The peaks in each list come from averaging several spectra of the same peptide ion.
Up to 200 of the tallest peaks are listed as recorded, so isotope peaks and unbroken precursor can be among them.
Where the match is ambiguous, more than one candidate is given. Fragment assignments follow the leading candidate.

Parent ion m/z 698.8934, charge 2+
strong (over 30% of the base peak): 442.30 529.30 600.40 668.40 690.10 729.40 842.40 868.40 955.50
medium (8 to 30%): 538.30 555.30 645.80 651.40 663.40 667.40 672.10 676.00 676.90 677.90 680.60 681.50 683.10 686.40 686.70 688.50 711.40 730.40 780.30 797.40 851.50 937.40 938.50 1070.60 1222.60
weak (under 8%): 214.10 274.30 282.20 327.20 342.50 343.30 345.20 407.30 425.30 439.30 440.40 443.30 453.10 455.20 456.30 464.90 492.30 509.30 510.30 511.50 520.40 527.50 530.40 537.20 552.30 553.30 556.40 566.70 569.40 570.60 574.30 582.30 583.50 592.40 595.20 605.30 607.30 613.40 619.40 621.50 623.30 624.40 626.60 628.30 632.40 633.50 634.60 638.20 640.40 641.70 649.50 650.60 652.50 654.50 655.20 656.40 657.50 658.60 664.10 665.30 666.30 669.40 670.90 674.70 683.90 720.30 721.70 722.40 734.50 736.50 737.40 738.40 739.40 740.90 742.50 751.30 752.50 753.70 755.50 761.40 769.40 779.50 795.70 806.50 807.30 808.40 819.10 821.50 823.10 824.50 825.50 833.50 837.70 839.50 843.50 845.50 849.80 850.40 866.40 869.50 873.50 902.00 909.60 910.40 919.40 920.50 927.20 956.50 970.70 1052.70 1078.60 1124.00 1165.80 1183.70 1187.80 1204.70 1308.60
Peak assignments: 442.30 is y4 | 729.40 is y7 | 529.30 is y5 | 842.40 is y8 | 955.50 is y9 | 600.40 is y6 | 868.40 is b8 | 668.40 is b6 | 690.10 is precursor-H2O 2+ | 937.40 is b9-H2O | 651.40 is b6-NH3 | 797.40 is b7 | 555.30 is b5 | 851.50 is b8-NH3 | 1222.60 is b12 | 1070.60 is y10 | 730.40 is y7 isotope | 711.40 is y7-H2O | 538.30 is b5-NH3 | 869.50 is b8 isotope | 530.40 is y5 isotope | 843.50 is y8 isotope | 1183.70 is y11 | 443.30 is y4 isotope | 956.50 is y9 isotope | 669.40 is b6 isotope | 824.50 is y8-H2O | 582.30 is y6-H2O | 652.50 is b6-NH3 isotope | 779.50 is b7-H2O | 1204.70 is b12-H2O | 537.20 is b5-H2O | 556.40 is b5 isotope | 214.10 is b2 | 345.20 is y3
Leading candidate: VNLDLIEASPAVR
Est. probability: 99%
Elemental formula: C61H105N17O20
Share of listed intensity explained: 57%
Protein match: Phenylalanine--tRNA ligase alpha subunit (frs2, O42870)
Species: Schizosaccharomyces pombe

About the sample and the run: The origin of the sample is Schizosaccharomyces pombe. The fragmentation method was CID. Fragment m/z values are accurate only to about 0.5.